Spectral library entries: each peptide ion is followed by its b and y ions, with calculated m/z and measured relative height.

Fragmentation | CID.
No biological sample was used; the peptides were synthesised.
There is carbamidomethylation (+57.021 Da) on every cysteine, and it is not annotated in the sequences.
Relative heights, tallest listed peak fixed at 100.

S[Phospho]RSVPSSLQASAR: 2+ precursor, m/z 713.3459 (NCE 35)
324.107	5.00 <b2>
333.188	4.00 <y3>
404.225	5.00 <y4>
411.139	2.00 <b3>
447.708	1.00 <b8++>
458.746	1.00 <y9++>
510.207	41.99 <b4>
511.737	5.00 <b9++>
532.284	5.00 <y5>
629.847	66.99 <y12++>
645.368	3.00 <y6>
732.400	1.00 <y7>
894.408	3.00 <b8>
916.485	100.00 <y9>
1015.553	9.00 <y10>
1022.467	2.00 <b9>
1093.504	3.00 <b10>
1102.585	13.00 <y11>
1251.573	2.00 <b12>

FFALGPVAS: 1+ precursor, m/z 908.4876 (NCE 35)
366.181	2.00 <b3>
373.208	12.00 <y4>
430.230	14.00 <y5>
479.265	1.00 <b4>
536.287	4.00 <b5>
543.314	25.00 <y6>
614.351	12.00 <y7>
633.340	2.00 <b6>
732.408	34.01 <b7>
803.445	100.00 <b8>

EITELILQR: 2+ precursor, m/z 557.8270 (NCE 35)
175.119	7.00 <y1>
243.134	6.00 <b2>
303.178	30.00 <y2>
344.182	8.00 <b3>
416.262	100.00 <y3>
436.764	27.00 <y7++>
473.224	5.00 <b4>
493.306	1.00 <y8++>
529.346	52.98 <y4>
586.308	11.00 <b5>
642.430	27.00 <y5>
699.392	16.00 <b6>
771.472	11.00 <y6>
812.476	10.00 <b7>
872.520	28.00 <y7>
940.535	5.00 <b8>

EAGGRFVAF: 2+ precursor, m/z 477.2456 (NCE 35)
166.086	94.14 <y1>
201.087	4.41 <b2>
237.123	100.00 <y2>
336.192	19.12 <y3>
377.206	7.35 <y7++>
394.706	38.23 <b8++>
412.724	4.41 <y8++>
483.260	1.47 <y4>
618.299	2.94 <b6>
696.383	1.47 <y6>
717.368	19.12 <b7>
753.404	16.17 <y7>
788.405	29.42 <b8>

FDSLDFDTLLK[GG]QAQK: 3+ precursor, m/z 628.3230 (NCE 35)
263.103	31.01 <b2>
275.171	3.00 <y2>
346.208	5.00 <y3>
350.135	7.00 <b3>
358.706	4.00 <y5++>
415.248	6.00 <y6++>
463.219	2.00 <b4>
471.790	4.00 <y7++>
474.267	12.00 <y4>
522.314	4.00 <y8++>
578.246	4.00 <b5>
579.828	5.00 <y9++>
653.362	12.00 <y10++>
705.351	2.00 <b11++>
710.875	43.99 <y11++>
716.405	15.00 <y5>
725.314	1.00 <b6>
767.417	17.00 <y12++>
769.380	2.00 <b12++>
804.899	2.00 <b13++>
810.933	100.00 <y13++>
829.489	10.00 <y6>
840.341	2.00 <b7>
868.447	18.01 <y14++>
868.928	42.99 <b14++>
941.389	2.00 <b8>
942.573	3.00 <y7>
1043.621	1.00 <y8>
1054.473	3.00 <b9>
1167.557	1.00 <b10>

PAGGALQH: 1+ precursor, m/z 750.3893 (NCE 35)
283.140	3.00 <b4>
284.135	5.00 <y2>
354.177	16.00 <b5>
397.219	7.00 <y3>
467.261	32.01 <b6>
468.257	4.00 <y4>
525.278	5.00 <y5>
582.299	34.01 <y6>
595.320	100.00 <b7>
653.337	6.00 <y7>

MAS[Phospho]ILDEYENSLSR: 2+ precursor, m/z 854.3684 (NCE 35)
262.151	6.00 <y2>
370.083	6.00 <b3>
375.235	9.00 <y3>
462.267	17.00 <y4>
499.233	7.00 <y8++>
556.746	2.00 <y9++>
576.310	39.99 <y5>
596.251	8.00 <b5>
613.288	15.00 <y10++>
669.830	11.00 <y11++>
705.353	56.98 <y6>
711.278	15.00 <b6>
753.330	18.01 <y12++>
788.848	6.00 <y13++>
840.321	15.00 <b7>
868.416	60.99 <y7>
997.458	46.00 <y8>
1003.384	7.00 <b8>
1112.485	100.00 <y9>
1132.427	3.00 <b9>
1225.570	64.99 <y10>
1246.470	5.00 <b10>
1333.502	3.00 <b11>
1338.654	1.00 <y11>
1446.586	6.00 <b12>
1505.652	3.00 <y12>
1533.618	1.00 <b13>

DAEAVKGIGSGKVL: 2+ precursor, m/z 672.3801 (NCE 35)
231.170	2.00 <y2>
316.114	9.00 <b3>
359.265	2.00 <y3>
387.151	22.00 <b4>
416.287	3.00 <y4>
429.774	3.00 <y9++>
464.740	1.00 <b10++>
486.219	18.01 <b5>
503.319	3.00 <y5>
514.827	10.00 <y11++>
557.299	5.00 <b12++>
560.340	15.00 <y6>
579.348	9.00 <y12++>
606.833	100.00 <b13++>
614.867	25.00 <y13++>
730.446	18.01 <y8>
784.420	23.00 <b8>
841.441	5.00 <b9>
858.541	23.00 <y9>
928.473	5.00 <b10>
957.609	8.00 <y10>
985.495	6.00 <b11>
1028.646	5.00 <y11>
1113.590	17.00 <b12>
1157.689	1.00 <y12>

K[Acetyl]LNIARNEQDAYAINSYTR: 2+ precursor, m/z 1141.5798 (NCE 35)
398.240	2.00 <b3>
511.324	1.00 <b4>
526.262	2.00 <y4>
640.305	5.00 <y5>
738.462	4.00 <b6>
753.389	3.00 <y6>
824.426	7.00 <y7>
850.903	1.00 <y14++>
852.505	2.00 <b7>
886.422	2.00 <y15++>
942.964	2.00 <y16++>
981.548	13.00 <b8>
987.489	5.00 <y8>
999.985	2.00 <y17++>
1056.527	1.00 <y18++>
1058.526	100.00 <y9>
1109.606	5.00 <b9>
1173.553	5.00 <y10>
1224.633	96.00 <b10>
1295.670	4.00 <b11>
1301.612	11.00 <y11>
1430.655	6.00 <y12>
1458.734	6.00 <b12>
1529.771	6.00 <b13>
1544.698	7.00 <y13>
1642.855	6.00 <b14>
1756.898	2.00 <b15>
1843.930	1.00 <b16>

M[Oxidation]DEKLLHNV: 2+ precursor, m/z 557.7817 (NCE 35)
232.129	14.00 <y2>
263.070	18.01 <b2>
369.188	33.01 <y3>
373.691	4.00 <b6++>
392.112	15.00 <b3>
426.751	11.00 <y7++>
442.221	37.99 <b7++>
482.272	16.00 <y4>
484.264	7.00 <y8++>
499.242	100.00 <b8++>
520.207	4.00 <b4>
595.356	13.00 <y5>
633.291	10.00 <b5>
723.451	14.00 <y6>
746.375	27.00 <b6>
852.494	13.00 <y7>
883.434	39.99 <b7>
967.521	2.00 <y8>

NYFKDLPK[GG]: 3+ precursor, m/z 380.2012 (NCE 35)
179.608	35.01 <y2++>
236.150	1.00 <y3++>
261.156	11.00 <y1>
277.142	1.00 <b4++>
278.114	31.01 <b2>
334.656	4.00 <b5++>
357.711	5.00 <y5++>
358.208	71.00 <y2>
391.198	16.00 <b6++>
425.182	2.00 <b3>
431.245	100.00 <y6++>
439.724	4.00 <b7++>
471.293	2.00 <y3>
512.777	40.99 <y7++>
553.277	1.00 <b4>
586.320	1.00 <y4>
668.304	5.00 <b5>
781.388	9.00 <b6>

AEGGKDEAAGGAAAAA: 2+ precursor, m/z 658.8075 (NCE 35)
232.129	1.00 <y3>
303.166	2.00 <y4>
374.203	1.00 <y5>
431.225	1.00 <y6>
443.225	3.00 <b5>
443.699	2.00 <b10++>
488.246	7.00 <y7>
501.746	1.00 <y12++>
507.728	10.00 <b12++>
530.257	1.00 <y13++>
543.247	31.01 <b13++>
558.252	4.00 <b6>
559.283	18.99 <y8>
578.765	100.00 <b14++>
614.284	87.01 <b15++>
623.289	4.00 <y15++>
630.321	3.00 <y9>
687.294	6.00 <b7>
758.332	14.00 <b8>
759.363	5.00 <y10>
829.369	21.00 <b9>
874.390	2.00 <y11>
886.390	5.00 <b10>
943.412	4.00 <b11>
1014.449	10.00 <b12>
1085.486	11.00 <b13>
1116.528	2.00 <y14>
1156.523	5.00 <b14>

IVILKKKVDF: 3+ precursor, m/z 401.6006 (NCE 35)
166.086	2.00 <y1>
213.160	10.00 <b2>
382.737	3.00 <y6++>
439.328	4.00 <b4>
495.821	100.00 <y8++>
519.358	7.00 <b9++>
545.355	43.99 <y9++>
636.372	1.00 <y5>
764.466	1.00 <y6>